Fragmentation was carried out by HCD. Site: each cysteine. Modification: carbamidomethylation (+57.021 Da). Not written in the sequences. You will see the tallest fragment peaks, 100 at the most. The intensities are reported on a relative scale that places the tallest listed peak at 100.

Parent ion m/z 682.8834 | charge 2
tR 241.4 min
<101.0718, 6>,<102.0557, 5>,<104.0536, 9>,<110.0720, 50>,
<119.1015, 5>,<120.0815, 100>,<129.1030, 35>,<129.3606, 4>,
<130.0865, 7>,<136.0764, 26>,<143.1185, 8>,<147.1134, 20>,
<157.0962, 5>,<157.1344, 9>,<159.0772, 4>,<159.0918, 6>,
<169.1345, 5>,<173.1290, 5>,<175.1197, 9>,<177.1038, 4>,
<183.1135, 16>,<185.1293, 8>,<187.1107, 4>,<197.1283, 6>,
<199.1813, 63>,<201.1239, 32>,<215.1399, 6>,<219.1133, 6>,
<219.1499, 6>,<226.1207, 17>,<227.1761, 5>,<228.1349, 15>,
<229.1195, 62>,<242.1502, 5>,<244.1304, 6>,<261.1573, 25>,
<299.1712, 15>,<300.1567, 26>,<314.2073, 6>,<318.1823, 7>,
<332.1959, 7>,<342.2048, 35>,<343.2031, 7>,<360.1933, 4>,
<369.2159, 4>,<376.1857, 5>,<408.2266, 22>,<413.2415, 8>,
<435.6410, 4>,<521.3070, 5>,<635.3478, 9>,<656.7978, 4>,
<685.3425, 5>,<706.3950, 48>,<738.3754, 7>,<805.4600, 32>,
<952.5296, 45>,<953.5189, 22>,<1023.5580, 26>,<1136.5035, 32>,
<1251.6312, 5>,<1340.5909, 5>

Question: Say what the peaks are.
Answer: 147.11 y1 | 261.16 y2 | 408.23 y3 | 521.31 y4 | 635.35 y5 | 706.40 y6 | 805.46 y7 | 952.53 y8 | 1023.56 y9 | 229.12 b2 | 342.20 b3 | 413.24 b4 | 129.10 y1-18 | 130.09 y1-17 | 244.13 y2-17 | 201.12 a2 | 314.21 a3 | 157.13 internal-LA-28 | 185.13 internal-LA | 219.11 internal-AF | 228.13 internal-NL | 299.17 internal-ANL | 300.16 internal-N(deam)LA | 318.18 internal-AFV | 332.20 internal-LAF | 120.08 imm F

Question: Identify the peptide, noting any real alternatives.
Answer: LN(deam)LAFVANLFNK (near certain)

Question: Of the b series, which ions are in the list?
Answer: b2, b3 and b4.